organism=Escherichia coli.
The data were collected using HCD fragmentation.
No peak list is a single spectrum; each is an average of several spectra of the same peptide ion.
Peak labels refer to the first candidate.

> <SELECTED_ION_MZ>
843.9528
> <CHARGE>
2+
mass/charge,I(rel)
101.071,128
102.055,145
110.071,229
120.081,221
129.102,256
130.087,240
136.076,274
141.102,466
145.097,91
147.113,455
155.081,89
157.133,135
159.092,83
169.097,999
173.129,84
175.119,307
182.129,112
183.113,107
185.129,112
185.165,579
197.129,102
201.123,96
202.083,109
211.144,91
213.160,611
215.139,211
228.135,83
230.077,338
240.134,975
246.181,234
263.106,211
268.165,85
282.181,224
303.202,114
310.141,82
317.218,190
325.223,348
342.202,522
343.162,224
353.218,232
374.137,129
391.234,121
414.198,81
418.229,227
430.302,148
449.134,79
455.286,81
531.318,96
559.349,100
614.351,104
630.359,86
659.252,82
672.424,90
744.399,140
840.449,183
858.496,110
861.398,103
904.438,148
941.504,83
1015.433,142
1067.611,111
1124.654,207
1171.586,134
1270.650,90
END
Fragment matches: imm E (102.055), y1-18 (129.102), y1-17 (130.087), y1 (147.113), a2 (185.165), b2 (213.160), y2 (246.181), y3 (303.202), b3 (342.202), internal-PEM[Oxidation] (374.137), y4 (418.229), b4 (455.286), y5 (531.318), y6-64 (614.351), y8-64 (840.449), y8 (904.438), y9-64 (941.504)
Best match: VLELINTPEM[Oxidation]LN[Deamidated]GVK (prob. 0.99)
Modifications: oxidation on M10 and deamidation on N12; Molecular formula: C74H127N17O25S; Explained intensity: 32%; Organism: Escherichia coli; Residues whose order the peaks leave open: V1-L2, I5-T7, P8-M10